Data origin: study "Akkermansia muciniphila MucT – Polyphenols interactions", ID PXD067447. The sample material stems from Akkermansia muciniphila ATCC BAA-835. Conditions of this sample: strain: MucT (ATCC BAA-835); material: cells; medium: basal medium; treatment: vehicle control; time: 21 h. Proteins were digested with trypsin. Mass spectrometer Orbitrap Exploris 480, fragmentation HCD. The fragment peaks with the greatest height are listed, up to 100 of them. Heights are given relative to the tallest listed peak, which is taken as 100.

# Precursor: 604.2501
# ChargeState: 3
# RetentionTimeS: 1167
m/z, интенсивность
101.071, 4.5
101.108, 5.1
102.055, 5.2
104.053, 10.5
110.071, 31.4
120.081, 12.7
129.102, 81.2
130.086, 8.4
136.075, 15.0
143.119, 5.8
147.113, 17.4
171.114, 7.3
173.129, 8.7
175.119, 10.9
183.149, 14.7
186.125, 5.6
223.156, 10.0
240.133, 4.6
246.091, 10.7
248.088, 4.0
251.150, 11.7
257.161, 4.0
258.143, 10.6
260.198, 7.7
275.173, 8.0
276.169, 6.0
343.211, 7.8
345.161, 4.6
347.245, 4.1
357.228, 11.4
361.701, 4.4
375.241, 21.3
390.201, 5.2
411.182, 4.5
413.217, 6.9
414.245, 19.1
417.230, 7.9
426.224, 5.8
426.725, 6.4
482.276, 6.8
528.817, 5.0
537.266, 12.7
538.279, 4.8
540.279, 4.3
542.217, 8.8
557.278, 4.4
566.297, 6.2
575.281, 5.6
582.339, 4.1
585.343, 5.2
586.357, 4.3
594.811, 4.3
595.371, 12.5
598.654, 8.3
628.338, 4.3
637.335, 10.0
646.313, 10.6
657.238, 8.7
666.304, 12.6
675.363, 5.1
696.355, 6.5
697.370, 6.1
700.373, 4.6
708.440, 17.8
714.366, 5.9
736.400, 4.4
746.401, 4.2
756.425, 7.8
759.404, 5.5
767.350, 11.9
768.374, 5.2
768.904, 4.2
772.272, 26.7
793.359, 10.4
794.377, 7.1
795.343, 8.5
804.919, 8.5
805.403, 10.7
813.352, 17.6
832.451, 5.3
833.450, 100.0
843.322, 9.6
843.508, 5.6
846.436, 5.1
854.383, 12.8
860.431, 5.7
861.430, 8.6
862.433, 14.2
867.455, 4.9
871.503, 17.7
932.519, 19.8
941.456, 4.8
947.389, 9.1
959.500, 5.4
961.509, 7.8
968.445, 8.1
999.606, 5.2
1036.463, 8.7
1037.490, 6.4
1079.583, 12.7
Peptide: HICGMDDANSTEFDQK (99%)
Modifications: none | Monoisotopic mass: 1809.7298 Da | Share of listed intensity explained: 33% | Bond coverage: 13 of 15 | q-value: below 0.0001 | From protein: CTP synthase (pyrG, B2ULX0) | Location: 394-409 | Protein's organism: Akkermansia muciniphila | Observed mass: 1809.728 Da
Identified fragments: 129.102 [y1-H2O], 110.071 [imm H], 772.272 [b7], 147.113 [y1], 854.383 [y7], 120.081 [imm F], 537.266 [y4], 666.304 [y5], 767.350 [y6], 251.150 [b2], 258.143 [y2-NH3], 104.053 [imm M], 223.156 [a2], 843.322 [b8], 542.217 [b5], 657.238 [b6], 130.086 [y1-NH3], 968.445 [y8], 275.173 [y2], 390.201 [y3], 102.055 [imm E], 101.108 [imm K], 101.071 [imm Q], 411.182 [b4], 257.161 [y2-H2O]
Probable second peptide in the scan: VACSSLAAEAER, charge 2, m/z 603.80; its peaks: 171.114 [b2], 175.119 [y1], 575.281 [y5], 646.313 [y6], 759.404 [y7], 846.436 [y8]